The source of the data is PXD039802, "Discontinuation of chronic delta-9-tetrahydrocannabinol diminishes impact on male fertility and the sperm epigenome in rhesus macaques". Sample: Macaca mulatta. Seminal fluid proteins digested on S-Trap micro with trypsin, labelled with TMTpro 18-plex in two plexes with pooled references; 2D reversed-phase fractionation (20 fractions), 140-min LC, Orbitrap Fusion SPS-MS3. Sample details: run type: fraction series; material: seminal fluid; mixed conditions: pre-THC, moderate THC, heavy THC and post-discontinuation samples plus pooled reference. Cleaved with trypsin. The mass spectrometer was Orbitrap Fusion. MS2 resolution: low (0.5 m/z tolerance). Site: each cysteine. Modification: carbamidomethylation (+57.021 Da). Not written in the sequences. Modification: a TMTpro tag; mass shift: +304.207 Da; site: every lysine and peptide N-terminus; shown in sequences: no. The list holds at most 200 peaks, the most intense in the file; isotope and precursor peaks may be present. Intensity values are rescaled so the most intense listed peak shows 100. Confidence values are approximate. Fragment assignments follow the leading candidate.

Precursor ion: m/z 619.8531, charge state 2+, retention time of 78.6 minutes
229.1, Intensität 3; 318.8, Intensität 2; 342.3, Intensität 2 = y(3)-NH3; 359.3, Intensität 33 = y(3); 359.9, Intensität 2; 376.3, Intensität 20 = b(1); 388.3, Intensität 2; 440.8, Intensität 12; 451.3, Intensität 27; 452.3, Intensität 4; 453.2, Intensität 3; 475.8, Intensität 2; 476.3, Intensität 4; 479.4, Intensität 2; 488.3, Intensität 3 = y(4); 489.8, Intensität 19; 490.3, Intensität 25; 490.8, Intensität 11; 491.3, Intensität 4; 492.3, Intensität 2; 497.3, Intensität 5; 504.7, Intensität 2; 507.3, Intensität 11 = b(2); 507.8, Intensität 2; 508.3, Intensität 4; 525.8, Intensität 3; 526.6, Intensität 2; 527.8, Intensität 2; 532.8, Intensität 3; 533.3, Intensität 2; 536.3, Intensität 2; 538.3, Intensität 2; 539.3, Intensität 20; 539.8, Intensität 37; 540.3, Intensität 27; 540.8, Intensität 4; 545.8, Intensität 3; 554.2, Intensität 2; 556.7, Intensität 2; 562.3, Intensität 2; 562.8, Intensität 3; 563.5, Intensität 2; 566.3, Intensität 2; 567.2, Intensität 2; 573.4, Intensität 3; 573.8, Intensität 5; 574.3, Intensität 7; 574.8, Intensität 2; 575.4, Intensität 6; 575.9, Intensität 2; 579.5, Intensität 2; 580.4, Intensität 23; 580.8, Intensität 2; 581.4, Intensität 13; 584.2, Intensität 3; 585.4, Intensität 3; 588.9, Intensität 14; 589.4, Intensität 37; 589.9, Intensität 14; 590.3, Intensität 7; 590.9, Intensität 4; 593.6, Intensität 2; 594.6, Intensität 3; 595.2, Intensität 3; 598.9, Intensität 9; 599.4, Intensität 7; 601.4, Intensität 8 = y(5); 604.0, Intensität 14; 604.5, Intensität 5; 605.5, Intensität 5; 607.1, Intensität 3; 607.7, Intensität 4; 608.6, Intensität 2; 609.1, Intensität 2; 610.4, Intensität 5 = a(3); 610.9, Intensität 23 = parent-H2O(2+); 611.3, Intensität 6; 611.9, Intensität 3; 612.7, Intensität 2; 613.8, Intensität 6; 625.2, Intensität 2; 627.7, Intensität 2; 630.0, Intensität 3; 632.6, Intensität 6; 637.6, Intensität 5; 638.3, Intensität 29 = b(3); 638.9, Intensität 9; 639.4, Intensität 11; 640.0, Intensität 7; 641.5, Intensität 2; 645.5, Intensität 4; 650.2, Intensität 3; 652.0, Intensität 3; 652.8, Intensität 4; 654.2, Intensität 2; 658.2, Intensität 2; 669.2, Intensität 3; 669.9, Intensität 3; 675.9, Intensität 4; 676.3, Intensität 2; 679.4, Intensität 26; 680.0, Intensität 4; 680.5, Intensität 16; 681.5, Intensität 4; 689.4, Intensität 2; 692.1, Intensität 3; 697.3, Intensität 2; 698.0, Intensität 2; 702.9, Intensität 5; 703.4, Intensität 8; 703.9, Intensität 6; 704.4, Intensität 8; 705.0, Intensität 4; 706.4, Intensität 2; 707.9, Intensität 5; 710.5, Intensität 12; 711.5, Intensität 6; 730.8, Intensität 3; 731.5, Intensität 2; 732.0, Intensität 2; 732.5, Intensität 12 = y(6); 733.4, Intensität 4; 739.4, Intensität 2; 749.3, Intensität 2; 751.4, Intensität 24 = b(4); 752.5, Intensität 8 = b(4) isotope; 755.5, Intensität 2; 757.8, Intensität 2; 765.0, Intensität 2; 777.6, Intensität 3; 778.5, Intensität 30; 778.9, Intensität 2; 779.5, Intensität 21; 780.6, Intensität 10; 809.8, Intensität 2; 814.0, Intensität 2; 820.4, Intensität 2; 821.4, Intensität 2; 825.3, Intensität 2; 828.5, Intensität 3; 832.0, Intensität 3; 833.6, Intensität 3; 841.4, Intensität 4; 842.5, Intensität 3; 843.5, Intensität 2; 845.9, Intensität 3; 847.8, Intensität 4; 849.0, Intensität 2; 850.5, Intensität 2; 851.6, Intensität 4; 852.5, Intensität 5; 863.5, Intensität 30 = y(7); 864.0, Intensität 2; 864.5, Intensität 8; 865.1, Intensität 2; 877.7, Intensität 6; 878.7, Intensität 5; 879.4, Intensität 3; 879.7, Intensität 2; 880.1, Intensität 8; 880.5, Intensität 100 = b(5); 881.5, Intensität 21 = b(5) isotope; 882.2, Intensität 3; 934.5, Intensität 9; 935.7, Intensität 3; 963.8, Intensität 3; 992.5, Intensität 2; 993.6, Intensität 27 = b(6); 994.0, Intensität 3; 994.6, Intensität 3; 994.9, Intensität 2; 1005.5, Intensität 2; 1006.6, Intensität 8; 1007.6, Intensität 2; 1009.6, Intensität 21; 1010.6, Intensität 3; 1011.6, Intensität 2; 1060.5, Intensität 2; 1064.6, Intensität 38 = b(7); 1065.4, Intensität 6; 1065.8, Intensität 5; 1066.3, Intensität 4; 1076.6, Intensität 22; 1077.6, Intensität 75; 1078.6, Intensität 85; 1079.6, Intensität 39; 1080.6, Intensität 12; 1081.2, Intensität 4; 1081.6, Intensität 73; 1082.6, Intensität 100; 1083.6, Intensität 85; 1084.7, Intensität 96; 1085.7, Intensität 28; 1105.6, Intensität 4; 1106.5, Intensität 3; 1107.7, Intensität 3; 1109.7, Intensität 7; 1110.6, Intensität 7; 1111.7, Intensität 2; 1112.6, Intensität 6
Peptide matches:
- AMMLELAR | very high
Formula: C47[13C]7H96N12[15N]2O14S2; Explained intensity: 20%; Bonds covered: 7 of 7; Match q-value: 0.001; Protein match: Glutaminyl-peptide cyclotransferase (QPCT, G7N9U7); Residues: 165-172; Species: Macaca mulatta; Precursor neutral mass: 1237.692 Da; Cleavage: one end was not made by the enzyme; Residues the ladder does not order: none